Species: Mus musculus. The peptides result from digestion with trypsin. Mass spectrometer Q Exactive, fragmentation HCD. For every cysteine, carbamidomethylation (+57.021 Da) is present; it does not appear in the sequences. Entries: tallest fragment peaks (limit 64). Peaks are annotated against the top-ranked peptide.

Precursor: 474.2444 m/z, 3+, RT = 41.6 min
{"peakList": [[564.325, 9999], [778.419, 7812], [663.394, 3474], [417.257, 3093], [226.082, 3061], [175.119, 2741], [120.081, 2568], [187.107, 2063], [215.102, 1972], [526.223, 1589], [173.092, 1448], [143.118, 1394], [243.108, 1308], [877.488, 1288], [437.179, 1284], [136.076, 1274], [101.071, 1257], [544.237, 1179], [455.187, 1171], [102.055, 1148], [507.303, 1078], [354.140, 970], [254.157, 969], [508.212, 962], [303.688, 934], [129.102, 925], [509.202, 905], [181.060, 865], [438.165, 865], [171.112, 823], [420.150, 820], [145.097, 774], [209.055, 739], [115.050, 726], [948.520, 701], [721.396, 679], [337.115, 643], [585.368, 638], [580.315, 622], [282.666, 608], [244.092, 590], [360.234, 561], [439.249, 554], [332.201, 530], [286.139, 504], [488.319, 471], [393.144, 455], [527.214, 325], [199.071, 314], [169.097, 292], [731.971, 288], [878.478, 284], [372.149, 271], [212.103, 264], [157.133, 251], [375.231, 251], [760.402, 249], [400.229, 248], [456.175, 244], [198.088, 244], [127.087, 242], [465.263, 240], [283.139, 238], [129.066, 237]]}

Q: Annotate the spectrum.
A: [(564.33, "y3"), (778.42, "y5"), (663.39, "y4"), (417.26, "y2"), (226.08, "b2-18"), (175.12, "y1"), (120.08, "Imm-F"), (187.11, "int VD-28"), (215.10, "int VD"), (526.22, "b5-18"), (173.09, "int TA"), (143.12, "int AV-28"), (243.11, "int NQ"), (877.49, "y6"), (101.07, "Imm-Q"), (544.24, "b5"), (455.19, "b4-18"), (102.06, "a1"), (354.14, "b3-18"), (171.11, "int AV"), (145.10, "int TA-28"), (948.52, "y7"), (580.32, "y9-18(2+)"), (282.67, "y3(2+)"), (244.09, "b2"), (439.25, "y6(2+)"), (332.20, "y4(2+)"), (286.14, "int AVD"), (527.21, "b5-17"), (372.15, "b3"), (400.23, "y2-17"), (456.18, "b4-17")]

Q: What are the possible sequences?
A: ENQTAVDVFK[GG]R (confidence 0.99)